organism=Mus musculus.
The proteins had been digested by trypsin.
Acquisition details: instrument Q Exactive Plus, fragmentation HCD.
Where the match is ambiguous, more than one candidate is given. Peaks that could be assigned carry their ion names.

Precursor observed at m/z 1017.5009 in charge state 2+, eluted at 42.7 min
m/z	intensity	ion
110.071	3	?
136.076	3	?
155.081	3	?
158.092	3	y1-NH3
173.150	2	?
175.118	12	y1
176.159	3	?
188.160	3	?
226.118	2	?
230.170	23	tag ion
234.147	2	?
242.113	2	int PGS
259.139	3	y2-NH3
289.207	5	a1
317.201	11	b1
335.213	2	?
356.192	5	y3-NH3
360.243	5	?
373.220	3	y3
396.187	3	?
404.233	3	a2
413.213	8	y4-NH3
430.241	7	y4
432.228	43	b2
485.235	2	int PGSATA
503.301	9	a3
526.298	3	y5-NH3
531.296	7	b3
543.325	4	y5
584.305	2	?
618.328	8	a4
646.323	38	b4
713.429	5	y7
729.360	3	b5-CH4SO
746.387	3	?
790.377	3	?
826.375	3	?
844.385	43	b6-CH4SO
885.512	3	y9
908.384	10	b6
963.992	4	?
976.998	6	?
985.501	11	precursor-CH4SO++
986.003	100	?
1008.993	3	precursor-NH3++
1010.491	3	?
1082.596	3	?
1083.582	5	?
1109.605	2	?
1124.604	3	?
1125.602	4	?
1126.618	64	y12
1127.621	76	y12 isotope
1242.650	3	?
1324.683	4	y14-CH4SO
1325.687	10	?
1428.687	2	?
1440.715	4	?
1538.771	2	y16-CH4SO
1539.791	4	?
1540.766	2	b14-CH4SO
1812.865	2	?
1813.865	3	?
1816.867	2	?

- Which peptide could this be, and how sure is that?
  (+229.16)-SDVDM(+15.99)DPGSATAVLGPTR, confident, 99%

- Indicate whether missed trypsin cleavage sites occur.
  None were missed.

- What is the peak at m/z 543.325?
  The ion y5 accounts for m/z 543.325: the last 5 residues (LGPTR), charge 1+.

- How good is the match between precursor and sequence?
  The expected m/z is 1017.5042, making the error -3.2 ppm.